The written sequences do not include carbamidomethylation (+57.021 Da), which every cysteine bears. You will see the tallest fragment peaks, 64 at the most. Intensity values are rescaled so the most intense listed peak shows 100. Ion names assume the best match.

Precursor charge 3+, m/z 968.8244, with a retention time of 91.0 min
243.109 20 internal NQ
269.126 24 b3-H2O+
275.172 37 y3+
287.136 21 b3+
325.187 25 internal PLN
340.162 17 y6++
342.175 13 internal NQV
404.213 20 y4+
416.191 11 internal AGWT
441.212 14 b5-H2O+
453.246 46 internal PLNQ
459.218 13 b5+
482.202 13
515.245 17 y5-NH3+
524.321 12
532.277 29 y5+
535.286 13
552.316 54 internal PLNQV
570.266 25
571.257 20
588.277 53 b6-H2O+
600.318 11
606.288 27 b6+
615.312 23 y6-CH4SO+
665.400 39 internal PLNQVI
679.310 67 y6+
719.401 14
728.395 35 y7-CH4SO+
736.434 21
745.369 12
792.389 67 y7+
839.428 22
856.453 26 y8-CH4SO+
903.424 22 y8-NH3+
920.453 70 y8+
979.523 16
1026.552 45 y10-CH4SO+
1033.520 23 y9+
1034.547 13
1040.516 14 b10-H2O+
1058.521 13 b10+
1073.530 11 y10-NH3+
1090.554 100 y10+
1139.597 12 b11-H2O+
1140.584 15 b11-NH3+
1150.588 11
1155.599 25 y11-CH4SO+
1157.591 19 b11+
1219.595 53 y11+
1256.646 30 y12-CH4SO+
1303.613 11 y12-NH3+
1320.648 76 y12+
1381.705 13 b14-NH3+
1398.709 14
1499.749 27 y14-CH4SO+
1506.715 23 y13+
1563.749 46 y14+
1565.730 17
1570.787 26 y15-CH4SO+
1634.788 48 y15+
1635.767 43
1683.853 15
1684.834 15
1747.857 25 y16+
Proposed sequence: GQTATFPLNQVIAGWTEGLQLM[+15.9949]QEGAK - very high
Modifications: oxidation on M22
Formula: C128H202N34O41S
Calculated monoisotopic mass: 2903.4487 Da
Share of listed intensity explained: 82%
Backbone bonds with an ion: 18 of 26
Protein match: Peptidyl-prolyl cis-trans isomerase (fklB, D8DZT3)
Species: Segatella baroniae
Stretches of unproven order: G1-T3, A4-T5, P7-Q10, G25-K27

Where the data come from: The sample originates from Segatella baroniae B14. Sample conditions: strain: B14; material: cells; medium: M2-B. Digestion protease: trypsin. Tandem mass spectra were obtained on Q Exactive HF by means of HCD fragmentation.